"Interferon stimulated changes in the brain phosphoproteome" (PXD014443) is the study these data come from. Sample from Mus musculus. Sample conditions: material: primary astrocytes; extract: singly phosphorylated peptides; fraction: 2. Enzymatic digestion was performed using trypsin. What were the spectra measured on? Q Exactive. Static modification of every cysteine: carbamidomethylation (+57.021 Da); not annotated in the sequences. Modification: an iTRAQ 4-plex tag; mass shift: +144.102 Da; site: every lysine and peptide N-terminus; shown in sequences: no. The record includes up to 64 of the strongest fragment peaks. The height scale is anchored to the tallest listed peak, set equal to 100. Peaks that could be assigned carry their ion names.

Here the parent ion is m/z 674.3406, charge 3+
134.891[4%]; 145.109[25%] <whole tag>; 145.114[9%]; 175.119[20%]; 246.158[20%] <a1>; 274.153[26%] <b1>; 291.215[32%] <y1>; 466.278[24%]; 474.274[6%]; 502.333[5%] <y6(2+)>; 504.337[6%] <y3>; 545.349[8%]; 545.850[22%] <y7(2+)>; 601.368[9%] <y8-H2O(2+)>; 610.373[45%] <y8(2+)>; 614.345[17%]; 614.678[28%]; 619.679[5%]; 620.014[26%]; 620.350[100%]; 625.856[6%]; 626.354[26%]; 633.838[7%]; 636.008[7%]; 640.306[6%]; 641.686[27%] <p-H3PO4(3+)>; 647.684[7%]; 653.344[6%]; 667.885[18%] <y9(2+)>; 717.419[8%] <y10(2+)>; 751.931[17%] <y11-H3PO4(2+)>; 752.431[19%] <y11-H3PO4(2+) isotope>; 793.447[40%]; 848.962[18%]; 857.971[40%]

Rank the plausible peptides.
EM[+15.9949]S[+79.9663]VDESKQVGRK
Est. probability: 0.99
Runners-up: nothing close